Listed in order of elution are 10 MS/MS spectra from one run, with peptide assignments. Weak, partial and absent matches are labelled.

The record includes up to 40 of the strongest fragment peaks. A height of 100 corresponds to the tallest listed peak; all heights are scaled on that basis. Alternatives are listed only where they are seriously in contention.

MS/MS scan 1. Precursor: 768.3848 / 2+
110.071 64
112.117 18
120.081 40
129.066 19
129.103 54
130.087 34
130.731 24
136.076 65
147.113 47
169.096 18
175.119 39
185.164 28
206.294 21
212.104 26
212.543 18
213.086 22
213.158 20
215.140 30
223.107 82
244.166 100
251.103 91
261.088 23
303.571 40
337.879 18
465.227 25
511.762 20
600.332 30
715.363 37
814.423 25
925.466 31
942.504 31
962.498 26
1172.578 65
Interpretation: SYLTEQVN(+0.98)QDLPK
Chance of being right: 95%
Modified residues: deamidation on N8
Bond coverage: 9 of 12
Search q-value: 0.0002
Neutral mass: 1534.755 Da
Assigned peaks:
110.071 64 <unassigned>
112.117 18 <unassigned>
120.081 40 <unassigned>
129.066 19 <unassigned>
129.103 54 <y1-H2O>
130.087 34 <y1-NH3>
130.731 24 <unassigned>
136.076 65 <immonium Y>
147.113 47 <y1>
169.096 18 <unassigned>
175.119 39 <unassigned>
185.164 28 <unassigned>
206.294 21 <unassigned>
212.104 26 <unassigned>
212.543 18 <unassigned>
213.086 22 <unassigned>
213.158 20 <unassigned>
215.140 30 <int LT>
223.107 82 <a2>
244.166 100 <y2>
251.103 91 <b2>
261.088 23 <unassigned>
303.571 40 <unassigned>
337.879 18 <unassigned>
465.227 25 <b4>
511.762 20 <unassigned>
600.332 30 <y5>
715.363 37 <y6>
814.423 25 <y7>
925.466 31 <y8-NH3>
942.504 31 <y8>
962.498 26 <unassigned>
1172.578 65 <y10>

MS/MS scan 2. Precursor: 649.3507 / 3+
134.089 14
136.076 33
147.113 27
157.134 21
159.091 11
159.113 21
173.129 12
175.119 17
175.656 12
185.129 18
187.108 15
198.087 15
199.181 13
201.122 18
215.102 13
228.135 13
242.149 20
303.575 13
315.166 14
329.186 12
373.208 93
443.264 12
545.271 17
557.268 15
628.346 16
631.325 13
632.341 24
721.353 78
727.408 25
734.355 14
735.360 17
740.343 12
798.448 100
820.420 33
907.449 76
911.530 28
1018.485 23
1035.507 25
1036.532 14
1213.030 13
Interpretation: KLAEWVAIQSVSAW(+3.99)PEK
Chance of being right: 85%
Alternative assignments: something unlisted, probability 15%
Modified residues: oxidation to kynurenine on W14
Bond coverage: 9 of 16
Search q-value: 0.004
Neutral mass: 1945.030 Da
Assigned peaks:
134.089 14 <unassigned>
136.076 33 <unassigned>
147.113 27 <y1>
157.134 21 <int LA-CO>
159.091 11 <immonium W>
159.113 21 <unassigned>
173.129 12 <unassigned>
175.119 17 <unassigned>
175.656 12 <unassigned>
185.129 18 <int LA>
187.108 15 <y3^2>
198.087 15 <unassigned>
199.181 13 <unassigned>
201.122 18 <unassigned>
215.102 13 <unassigned>
228.135 13 <unassigned>
242.149 20 <int IQ>
303.575 13 <unassigned>
315.166 14 <int QSV>
329.186 12 <unassigned>
373.208 93 <y3>
443.264 12 <unassigned>
545.271 17 <y4-H2O>
557.268 15 <unassigned>
628.346 16 <b5>
631.325 13 <unassigned>
632.341 24 <unassigned>
721.353 78 <y6>
727.408 25 <b6>
734.355 14 <unassigned>
735.360 17 <unassigned>
740.343 12 <unassigned>
798.448 100 <b7>
820.420 33 <y7>
907.449 76 <y8>
911.530 28 <b8>
1018.485 23 <y9-NH3>
1035.507 25 <y9>
1036.532 14 <unassigned>
1213.030 13 <unassigned>

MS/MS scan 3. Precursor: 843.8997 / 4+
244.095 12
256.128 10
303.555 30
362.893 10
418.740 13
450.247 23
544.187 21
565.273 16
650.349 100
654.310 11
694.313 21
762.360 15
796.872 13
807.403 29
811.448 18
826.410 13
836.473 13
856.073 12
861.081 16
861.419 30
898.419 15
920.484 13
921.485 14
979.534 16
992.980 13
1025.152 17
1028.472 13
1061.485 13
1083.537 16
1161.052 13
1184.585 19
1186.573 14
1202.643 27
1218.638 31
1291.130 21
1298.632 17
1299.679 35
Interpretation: VAQDM(+15.99)TQPLSHYYINASHNTYLIEDQFR picked at isotope +2
Chance of being right: 70%
Alternative assignments: VAQDM(+15.99)TQPLSHYYIN(+0.98)ASHNTYLIEDQFR picked at isotope +1, probability 5%; something unlisted, probability 25%
Neutral mass: 3371.570 Da (M+2 peak)
Assigned peaks (top candidate):
244.095 12 <unassigned>
256.128 10 <unassigned>
303.555 30 <unassigned>
362.893 10 <unassigned>
418.740 13 <unassigned>
450.247 23 <y3>
544.187 21 <unassigned>
565.273 16 <y4>
650.349 100 <unassigned>
654.310 11 <unassigned>
694.313 21 <y5>
762.360 15 <unassigned>
796.872 13 <unassigned>
807.403 29 <y6>
811.448 18 <unassigned>
826.410 13 <unassigned>
836.473 13 <unassigned>
856.073 12 <unassigned>
861.081 16 <y21^3>
861.419 30 <y21^3 iso1>
898.419 15 <unassigned>
920.484 13 <y7>
921.485 14 <y7 iso1>
979.534 16 <unassigned>
992.980 13 <unassigned>
1025.152 17 <unassigned>
1028.472 13 <b18-NH3^2>
1061.485 13 <unassigned>
1083.537 16 <y8>
1161.052 13 <unassigned>
1184.585 19 <y9>
1186.573 14 <unassigned>
1202.643 27 <unassigned>
1218.638 31 <unassigned>
1291.130 21 <y21^2>
1298.632 17 <y10>
1299.679 35 <unassigned>

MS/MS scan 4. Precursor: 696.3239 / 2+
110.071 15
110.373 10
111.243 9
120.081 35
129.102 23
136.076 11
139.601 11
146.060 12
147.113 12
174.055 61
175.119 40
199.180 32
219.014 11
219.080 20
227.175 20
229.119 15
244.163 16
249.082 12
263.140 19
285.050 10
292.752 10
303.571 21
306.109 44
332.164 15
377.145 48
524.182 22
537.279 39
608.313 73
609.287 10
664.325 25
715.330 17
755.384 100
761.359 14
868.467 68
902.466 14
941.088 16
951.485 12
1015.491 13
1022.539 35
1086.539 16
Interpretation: SW(+31.99)AM(+15.99)LFASAGFR
Chance of being right: 90%
Modified residues: dioxidation on W2 and oxidation on M4
Bond coverage: 7 of 11
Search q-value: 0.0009
Neutral mass: 1390.633 Da
Assigned peaks:
110.071 15 <unassigned>
110.373 10 <unassigned>
111.243 9 <unassigned>
120.081 35 <immonium F>
129.102 23 <unassigned>
136.076 11 <unassigned>
139.601 11 <unassigned>
146.060 12 <unassigned>
147.113 12 <unassigned>
174.055 61 <unassigned>
175.119 40 <y1>
199.180 32 <unassigned>
219.014 11 <unassigned>
219.080 20 <int AM(+15.99)>
227.175 20 <unassigned>
229.119 15 <unassigned>
244.163 16 <unassigned>
249.082 12 <unassigned>
263.140 19 <unassigned>
285.050 10 <unassigned>
292.752 10 <unassigned>
303.571 21 <unassigned>
306.109 44 <b2>
332.164 15 <int AM(+15.99)L>
377.145 48 <b3>
524.182 22 <b4>
537.279 39 <y5>
608.313 73 <y6>
609.287 10 <unassigned>
664.325 25 <precursor-CH4SO^2>
715.330 17 <unassigned>
755.384 100 <y7>
761.359 14 <unassigned>
868.467 68 <y8>
902.466 14 <unassigned>
941.088 16 <unassigned>
951.485 12 <unassigned>
1015.491 13 <unassigned>
1022.539 35 <y10-CH4SO>
1086.539 16 <y10>

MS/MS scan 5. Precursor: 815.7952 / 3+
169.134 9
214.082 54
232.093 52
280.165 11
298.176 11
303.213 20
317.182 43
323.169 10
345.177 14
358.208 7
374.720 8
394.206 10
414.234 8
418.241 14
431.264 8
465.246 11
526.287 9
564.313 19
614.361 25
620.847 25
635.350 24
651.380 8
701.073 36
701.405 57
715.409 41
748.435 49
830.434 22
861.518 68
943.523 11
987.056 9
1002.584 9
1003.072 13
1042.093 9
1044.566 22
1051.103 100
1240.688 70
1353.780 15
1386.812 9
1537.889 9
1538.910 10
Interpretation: SSGLPPGAAAVALLPVTLDTPVN(+0.98)RK
Chance of being right: 99%
Modified residues: deamidation on N23
Bond coverage: 13 of 24
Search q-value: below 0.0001
Neutral mass: 2444.364 Da
Assigned peaks:
169.134 9 <unassigned>
214.082 54 <b3-H2O>
232.093 52 <b3>
280.165 11 <int PVT-H2O>
298.176 11 <int PVT>
303.213 20 <y2>
317.182 43 <a4>
323.169 10 <int PPGA>
345.177 14 <b4>
358.208 7 <y6^2>
374.720 8 <unassigned>
394.206 10 <int PPGAA>
414.234 8 <unassigned>
418.241 14 <y3>
431.264 8 <unassigned>
465.246 11 <int PPGAAA>
526.287 9 <int PVTLD>
564.313 19 <unassigned>
614.361 25 <y5>
620.847 25 <y11^2>
635.350 24 <unassigned>
651.380 8 <unassigned>
701.073 36 <unassigned>
701.405 57 <unassigned>
715.409 41 <y6>
748.435 49 <unassigned>
830.434 22 <y7>
861.518 68 <unassigned>
943.523 11 <y8>
987.056 9 <unassigned>
1002.584 9 <y20^2>
1003.072 13 <unassigned>
1042.093 9 <y21-H2O^2>
1044.566 22 <y9>
1051.103 100 <y21^2>
1240.688 70 <y11>
1353.780 15 <y12>
1386.812 9 <unassigned>
1537.889 9 <y14>
1538.910 10 <unassigned>

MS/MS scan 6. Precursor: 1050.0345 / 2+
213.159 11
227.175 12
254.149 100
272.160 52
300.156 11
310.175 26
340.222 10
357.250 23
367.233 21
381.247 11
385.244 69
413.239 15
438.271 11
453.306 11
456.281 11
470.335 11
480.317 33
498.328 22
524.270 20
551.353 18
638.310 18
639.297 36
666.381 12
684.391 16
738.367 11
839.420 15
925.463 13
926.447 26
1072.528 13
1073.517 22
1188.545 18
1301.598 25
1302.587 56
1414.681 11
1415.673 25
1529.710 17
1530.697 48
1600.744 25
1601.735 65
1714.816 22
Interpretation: ATVLLADINDFSTVN(+0.98)DVYK
Chance of being right: 98%
Modified residues: deamidation on N15
Bond coverage: 14 of 18
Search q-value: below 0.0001
Neutral mass: 2098.054 Da
Assigned peaks:
213.159 11 <int VL>
227.175 12 <int LL>
254.149 100 <b3-H2O>
272.160 52 <b3>
300.156 11 <int LAD>
310.175 26 <y2>
340.222 10 <unassigned>
357.250 23 <a4>
367.233 21 <b4-H2O>
381.247 11 <unassigned>
385.244 69 <b4>
413.239 15 <int LLAD>
438.271 11 <unassigned>
453.306 11 <unassigned>
456.281 11 <unassigned>
470.335 11 <a5>
480.317 33 <b5-H2O>
498.328 22 <b5>
524.270 20 <y4>
551.353 18 <b6-H2O>
638.310 18 <unassigned>
639.297 36 <y5>
666.381 12 <b7-H2O>
684.391 16 <b7>
738.367 11 <y6>
839.420 15 <y7>
925.463 13 <unassigned>
926.447 26 <y8>
1072.528 13 <unassigned>
1073.517 22 <y9>
1188.545 18 <y10>
1301.598 25 <unassigned>
1302.587 56 <y11>
1414.681 11 <unassigned>
1415.673 25 <y12>
1529.710 17 <unassigned>
1530.697 48 <y13>
1600.744 25 <unassigned>
1601.735 65 <y14>
1714.816 22 <y15>

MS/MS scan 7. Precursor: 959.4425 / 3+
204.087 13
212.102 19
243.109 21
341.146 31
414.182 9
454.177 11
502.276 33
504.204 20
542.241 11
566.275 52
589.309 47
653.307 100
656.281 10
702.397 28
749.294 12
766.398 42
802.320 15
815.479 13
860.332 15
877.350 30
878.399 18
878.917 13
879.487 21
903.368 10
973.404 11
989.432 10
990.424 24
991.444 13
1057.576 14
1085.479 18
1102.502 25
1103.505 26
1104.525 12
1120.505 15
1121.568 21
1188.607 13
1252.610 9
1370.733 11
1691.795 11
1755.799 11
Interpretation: QNPMANYTSIPNEYMNQLISPFM(+15.99)R picked at isotope +1
Chance of being right: 75%
Alternative assignments: QNPMANYTSIPN(+0.98)EYMNQLISPFM(+15.99)R, probability 15%
Neutral mass: 2875.306 Da (M+1 peak)
Assigned peaks (top candidate):
204.087 13 <unassigned>
212.102 19 <int NP>
243.109 21 <b2>
341.146 31 <int PNE>
414.182 9 <int NPMA>
454.177 11 <b4-NH3>
502.276 33 <y4-CH4SO>
504.204 20 <unassigned>
542.241 11 <b5>
566.275 52 <y4>
589.309 47 <y5-CH4SO>
653.307 100 <y5>
656.281 10 <b6>
702.397 28 <y6-CH4SO>
749.294 12 <int PNEYMN>
766.398 42 <y6>
802.320 15 <b7-NH3>
815.479 13 <y7-CH4SO>
860.332 15 <unassigned>
877.350 30 <unassigned>
878.399 18 <y14^2>
878.917 13 <unassigned>
879.487 21 <y7>
903.368 10 <b8-NH3>
973.404 11 <unassigned>
989.432 10 <b9-H2O>
990.424 24 <unassigned>
991.444 13 <unassigned>
1057.576 14 <y9-CH4SO>
1085.479 18 <unassigned>
1102.502 25 <b10-H2O>
1103.505 26 <b10-H2O iso1>
1104.525 12 <unassigned>
1120.505 15 <b10>
1121.568 21 <y9>
1188.607 13 <unassigned>
1252.610 9 <y10>
1370.733 11 <unassigned>
1691.795 11 <unassigned>
1755.799 11 <y14>

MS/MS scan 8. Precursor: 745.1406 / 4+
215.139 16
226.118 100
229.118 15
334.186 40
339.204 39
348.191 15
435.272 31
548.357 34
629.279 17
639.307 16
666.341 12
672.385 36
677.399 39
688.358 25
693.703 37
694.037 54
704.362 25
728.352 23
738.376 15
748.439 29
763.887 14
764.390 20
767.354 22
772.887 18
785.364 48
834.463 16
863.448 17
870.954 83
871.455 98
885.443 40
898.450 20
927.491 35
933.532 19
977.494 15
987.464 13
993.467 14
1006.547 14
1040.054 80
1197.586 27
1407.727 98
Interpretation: LDVEDGVGIPQIPVHPIGYNDAEIFLR picked at isotope +1
Chance of being right: 99%
Modified residues: none
Bond coverage: 16 of 26
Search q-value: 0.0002
Neutral mass: 2976.533 Da (M+1 peak)
Assigned peaks:
215.139 16 <unassigned>
226.118 100 <int PQ>
229.118 15 <b2>
334.186 40 <int PVH>
339.204 39 <y5^2>
348.191 15 <unassigned>
435.272 31 <y3>
548.357 34 <y4>
629.279 17 <b6>
639.307 16 <unassigned>
666.341 12 <unassigned>
672.385 36 <int PQIPVH>
677.399 39 <y5>
688.358 25 <unassigned>
693.703 37 <y18^3>
694.037 54 <y18^3 iso1>
704.362 25 <y12^2>
728.352 23 <b7>
738.376 15 <unassigned>
748.439 29 <y6>
763.887 14 <y13-H2O^2>
764.390 20 <y13-NH3^2>
767.354 22 <b8-H2O>
772.887 18 <y13^2>
785.364 48 <b8>
834.463 16 <unassigned>
863.448 17 <y7>
870.954 83 <y15^2>
871.455 98 <y15^2 iso1>
885.443 40 <unassigned>
898.450 20 <b9>
927.491 35 <y16^2>
933.532 19 <unassigned>
977.494 15 <y8>
987.464 13 <unassigned>
993.467 14 <unassigned>
1006.547 14 <unassigned>
1040.054 80 <y18^2>
1197.586 27 <y10>
1407.727 98 <y12>

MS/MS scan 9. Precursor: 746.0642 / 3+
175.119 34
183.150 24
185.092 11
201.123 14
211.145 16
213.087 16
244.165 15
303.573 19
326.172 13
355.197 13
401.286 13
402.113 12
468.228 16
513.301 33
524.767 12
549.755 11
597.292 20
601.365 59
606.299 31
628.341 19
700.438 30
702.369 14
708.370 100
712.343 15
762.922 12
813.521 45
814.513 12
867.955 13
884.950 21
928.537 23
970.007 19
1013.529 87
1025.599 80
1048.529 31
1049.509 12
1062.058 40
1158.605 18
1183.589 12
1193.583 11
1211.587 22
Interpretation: LPSGLEDVSKYPDLVAELLR, carrying a sodium ion in place of a proton (+21.982 Da) at an undetermined site
Chance of being right: 90%
Neutral mass: 2235.171 Da
Assigned peaks:
175.119 34 <y1>
183.150 24 <a2>
185.092 11 <int PS>
201.123 14 <unassigned>
211.145 16 <b2>
213.087 16 <int PD>
244.165 15 <unassigned>
303.573 19 <unassigned>
326.172 13 <int PDL>
355.197 13 <b4>
401.286 13 <y3>
402.113 12 <unassigned>
468.228 16 <unassigned>
513.301 33 <y9^2>
524.767 12 <b10^2>
549.755 11 <unassigned>
597.292 20 <b11-H2O^2>
601.365 59 <y5>
606.299 31 <b11^2>
628.341 19 <unassigned>
700.438 30 <y6>
702.369 14 <unassigned>
708.370 100 <y19^3>
712.343 15 <b13^2>
762.922 12 <unassigned>
813.521 45 <y7>
814.513 12 <unassigned>
867.955 13 <unassigned>
884.950 21 <y15^2>
928.537 23 <y8>
970.007 19 <y17^2>
1013.529 87 <y18^2>
1025.599 80 <y9>
1048.529 31 <b10>
1049.509 12 <unassigned>
1062.058 40 <y19^2>
1158.605 18 <unassigned>
1183.589 12 <a11>
1193.583 11 <b11-H2O>
1211.587 22 <b11>

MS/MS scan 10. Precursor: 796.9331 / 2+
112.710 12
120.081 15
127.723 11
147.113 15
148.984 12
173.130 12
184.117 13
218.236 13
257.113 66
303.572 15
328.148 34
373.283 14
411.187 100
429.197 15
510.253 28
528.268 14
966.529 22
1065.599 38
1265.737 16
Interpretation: (+27.99)-DLATVVSDMIFLLK
Chance of being right: 90%
Modified residues: formylation on the N-terminus
Bond coverage: 7 of 13
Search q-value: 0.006
Neutral mass: 1591.852 Da
Assigned peaks:
112.710 12 <unassigned>
120.081 15 <immonium F>
127.723 11 <unassigned>
147.113 15 <y1>
148.984 12 <unassigned>
173.130 12 <unassigned>
184.117 13 <unassigned>
218.236 13 <unassigned>
257.113 66 <b2>
303.572 15 <unassigned>
328.148 34 <b3>
373.283 14 <y3>
411.187 100 <b4-H2O>
429.197 15 <b4>
510.253 28 <b5-H2O>
528.268 14 <b5>
966.529 22 <y8>
1065.599 38 <y9>
1265.737 16 <y11>

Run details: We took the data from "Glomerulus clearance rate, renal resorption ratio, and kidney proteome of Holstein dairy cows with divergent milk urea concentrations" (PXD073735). Species of origin: Bos taurus. Sample details: strain: German Holstein; material: kidney cortex and medulla; medium: total mixed ration, 15% crude protein. The digestion used trypsin. Acquisition was done on Q Exactive HF.